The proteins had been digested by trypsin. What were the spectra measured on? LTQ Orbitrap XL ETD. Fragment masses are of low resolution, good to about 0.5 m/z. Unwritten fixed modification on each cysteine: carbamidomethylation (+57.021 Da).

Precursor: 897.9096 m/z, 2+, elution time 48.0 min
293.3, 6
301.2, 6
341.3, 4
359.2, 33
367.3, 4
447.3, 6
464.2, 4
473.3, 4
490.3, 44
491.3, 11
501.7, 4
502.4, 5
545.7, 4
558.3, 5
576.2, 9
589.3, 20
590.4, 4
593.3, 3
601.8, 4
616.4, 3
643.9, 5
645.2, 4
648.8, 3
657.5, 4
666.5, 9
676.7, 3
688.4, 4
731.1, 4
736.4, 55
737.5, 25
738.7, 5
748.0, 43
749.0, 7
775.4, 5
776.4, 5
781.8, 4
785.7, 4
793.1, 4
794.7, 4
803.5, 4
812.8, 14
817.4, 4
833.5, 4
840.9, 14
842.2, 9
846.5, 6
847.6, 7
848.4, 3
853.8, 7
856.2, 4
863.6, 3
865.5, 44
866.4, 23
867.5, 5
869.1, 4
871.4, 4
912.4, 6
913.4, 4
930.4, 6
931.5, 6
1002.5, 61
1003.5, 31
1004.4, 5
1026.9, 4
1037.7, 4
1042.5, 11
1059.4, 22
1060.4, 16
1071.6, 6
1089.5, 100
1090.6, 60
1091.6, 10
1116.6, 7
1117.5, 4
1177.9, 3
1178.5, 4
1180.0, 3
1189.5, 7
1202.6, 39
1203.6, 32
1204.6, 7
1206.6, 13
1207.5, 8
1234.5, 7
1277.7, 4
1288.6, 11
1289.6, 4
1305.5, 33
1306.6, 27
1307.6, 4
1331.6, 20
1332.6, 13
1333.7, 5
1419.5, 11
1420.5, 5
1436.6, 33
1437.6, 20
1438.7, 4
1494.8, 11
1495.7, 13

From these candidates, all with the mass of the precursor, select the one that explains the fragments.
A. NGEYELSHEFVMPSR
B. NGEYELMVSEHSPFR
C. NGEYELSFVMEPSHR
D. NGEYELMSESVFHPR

A, NGEYELSHEFVMPSR.

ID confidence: almost certain, 99%
Annotation: 301.2 (b3), 359.2 (y3), 447.3 (b4-NH3), 464.2 (b4), 473.3 (y4-NH3), 490.3 (y4), 491.3 (y4 13C), 576.2 (b5-NH3), 589.3 (y5), 590.4 (y5 13C), 593.3 (b5), 601.8 (y10²⁺), 666.5 (y11²⁺), 688.4 (b6-H2O), 736.4 (y6), 737.5 (y6 13C), 748.0 (y12²⁺), 775.4 (b7-H2O), 812.8 (y13²⁺), 840.9 (y14²⁺), 865.5 (y7), 866.4 (y7 13C), 912.4 (b8-H2O), 930.4 (b8), 1002.5 (y8), 1003.5 (y8 13C), 1042.5 (b9-NH3), 1059.4 (b9), 1060.4 (b9 13C), 1089.5 (y9), 1090.6 (y9 13C), 1178.5 (a10), 1189.5 (b10-NH3), 1202.6 (y10), 1203.6 (y10 13C), 1206.6 (b10), 1207.5 (b10 13C), 1288.6 (b11-NH3), 1289.6 (b11-NH3 13C), 1305.5 (b11), 1306.6 (b11 13C), 1331.6 (y11), 1332.6 (y11 13C), 1419.5 (b12-NH3), 1420.5 (b12-NH3 13C), 1436.6 (b12), 1437.6 (b12 13C), 1494.8 (y12)